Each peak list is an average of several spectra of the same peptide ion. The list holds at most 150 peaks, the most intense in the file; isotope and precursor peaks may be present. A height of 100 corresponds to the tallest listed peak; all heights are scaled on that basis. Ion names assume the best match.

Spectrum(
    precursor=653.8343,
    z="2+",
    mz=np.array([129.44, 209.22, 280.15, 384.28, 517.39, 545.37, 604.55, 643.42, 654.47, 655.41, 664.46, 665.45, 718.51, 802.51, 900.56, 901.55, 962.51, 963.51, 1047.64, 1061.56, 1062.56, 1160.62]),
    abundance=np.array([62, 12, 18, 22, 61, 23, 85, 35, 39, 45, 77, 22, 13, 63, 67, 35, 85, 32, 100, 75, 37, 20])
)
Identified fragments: 517.39 [y5], 664.46 [y6 +F], 900.56 [y8 +VH], 1047.64 [y9 +F], 604.55 [y10^2 +C[+57.0215]], 643.42 [b5], 962.51 [b8 +FGD], 1061.56 [b9 +V], 1160.62 [b10 +V], 665.45 [y6 M+1], 901.55 [y8 M+1], 963.51 [b8 M+1], 1062.56 [b9 M+1]
What it could be:
1. VC[+57.0215]FVHFGDVVK [almost certain, 99%]
Elemental formula: C61H91N15O15S; Intensity explained: 71%

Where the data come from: Taxon: Zea mays. Note that fragmentation was by HCD. Fragment m/z values are accurate only to about 0.5.